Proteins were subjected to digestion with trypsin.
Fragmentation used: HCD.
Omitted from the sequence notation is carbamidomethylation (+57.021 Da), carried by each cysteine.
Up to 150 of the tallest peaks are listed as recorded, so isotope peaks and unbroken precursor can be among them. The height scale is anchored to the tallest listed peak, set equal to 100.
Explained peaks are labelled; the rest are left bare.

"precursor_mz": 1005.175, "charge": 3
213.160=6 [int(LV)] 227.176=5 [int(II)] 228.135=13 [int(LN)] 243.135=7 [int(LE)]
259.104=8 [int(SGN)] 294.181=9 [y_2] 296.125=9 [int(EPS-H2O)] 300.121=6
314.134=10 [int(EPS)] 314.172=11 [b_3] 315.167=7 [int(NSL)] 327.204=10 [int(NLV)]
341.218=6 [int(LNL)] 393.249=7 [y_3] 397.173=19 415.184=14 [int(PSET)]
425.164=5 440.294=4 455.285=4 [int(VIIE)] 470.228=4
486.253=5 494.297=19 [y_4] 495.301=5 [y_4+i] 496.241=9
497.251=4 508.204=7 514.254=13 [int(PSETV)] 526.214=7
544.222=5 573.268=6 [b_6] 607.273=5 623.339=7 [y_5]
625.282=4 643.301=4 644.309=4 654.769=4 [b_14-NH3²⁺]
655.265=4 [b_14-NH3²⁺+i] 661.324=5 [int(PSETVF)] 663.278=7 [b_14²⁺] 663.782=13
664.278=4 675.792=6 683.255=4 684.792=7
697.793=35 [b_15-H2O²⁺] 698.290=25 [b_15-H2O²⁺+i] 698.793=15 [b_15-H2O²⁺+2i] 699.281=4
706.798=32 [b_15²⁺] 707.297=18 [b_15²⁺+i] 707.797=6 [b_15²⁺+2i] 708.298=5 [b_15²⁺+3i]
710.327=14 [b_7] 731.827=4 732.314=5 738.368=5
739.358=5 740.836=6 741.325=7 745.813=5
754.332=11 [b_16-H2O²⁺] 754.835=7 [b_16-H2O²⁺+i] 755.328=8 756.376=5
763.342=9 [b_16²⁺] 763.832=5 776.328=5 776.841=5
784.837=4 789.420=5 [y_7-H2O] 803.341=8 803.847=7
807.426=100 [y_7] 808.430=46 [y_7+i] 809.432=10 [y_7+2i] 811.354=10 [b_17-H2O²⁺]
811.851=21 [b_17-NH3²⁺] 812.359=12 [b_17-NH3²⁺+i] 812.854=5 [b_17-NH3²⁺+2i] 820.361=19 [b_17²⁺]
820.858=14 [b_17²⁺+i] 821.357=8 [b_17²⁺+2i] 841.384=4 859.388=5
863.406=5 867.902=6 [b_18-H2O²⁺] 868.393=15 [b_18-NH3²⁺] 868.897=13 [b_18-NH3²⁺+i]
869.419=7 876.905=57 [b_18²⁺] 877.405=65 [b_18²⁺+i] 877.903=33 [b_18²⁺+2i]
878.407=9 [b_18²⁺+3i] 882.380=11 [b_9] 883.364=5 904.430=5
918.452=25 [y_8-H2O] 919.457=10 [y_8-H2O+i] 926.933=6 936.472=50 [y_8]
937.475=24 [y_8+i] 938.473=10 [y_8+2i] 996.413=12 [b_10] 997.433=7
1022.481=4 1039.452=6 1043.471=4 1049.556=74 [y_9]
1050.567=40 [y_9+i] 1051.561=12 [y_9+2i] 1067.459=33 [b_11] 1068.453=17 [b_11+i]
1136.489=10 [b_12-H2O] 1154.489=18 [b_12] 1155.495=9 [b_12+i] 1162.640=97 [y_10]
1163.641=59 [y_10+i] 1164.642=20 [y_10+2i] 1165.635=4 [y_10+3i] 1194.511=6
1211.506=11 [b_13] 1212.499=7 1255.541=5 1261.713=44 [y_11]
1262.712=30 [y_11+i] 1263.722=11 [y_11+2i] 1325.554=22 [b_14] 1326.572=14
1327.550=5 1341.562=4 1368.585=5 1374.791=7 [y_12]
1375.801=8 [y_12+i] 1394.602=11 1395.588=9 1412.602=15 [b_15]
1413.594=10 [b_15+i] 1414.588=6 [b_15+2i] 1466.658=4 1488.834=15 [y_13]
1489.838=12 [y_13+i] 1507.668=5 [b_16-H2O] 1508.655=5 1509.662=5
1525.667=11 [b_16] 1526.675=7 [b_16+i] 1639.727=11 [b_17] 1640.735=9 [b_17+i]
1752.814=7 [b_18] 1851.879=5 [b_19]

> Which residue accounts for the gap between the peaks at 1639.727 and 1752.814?
The gap is 113.087, which matches leucine or isoleucine (L/I), residue mass 113.084.

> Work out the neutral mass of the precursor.
First m/z − 1.00728, then × 3: 3012.503 Da.

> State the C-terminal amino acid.
Lysine (K)

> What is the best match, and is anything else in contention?
ALEAGMHGDNASGNSLNLVIIEPSETVFK [0.99]

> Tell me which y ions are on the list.
y2, y3, y4, y5, y7, y8, y9, y10, y11, y12 and y13.

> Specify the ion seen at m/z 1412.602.
Peak at m/z 1412.602, assigned b_15: the first 15 residues (ALEAGMHGDNASGNS), charge 1+.

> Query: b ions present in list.
b3, b6, b7, b9, b10, b11, b12, b13, b14, b15, b16, b17, b18 and b19.

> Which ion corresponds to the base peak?
The ion y_7 gives the peak at m/z 807.426; it corresponds to the last 7 residues (PSETVFK), charge 1+.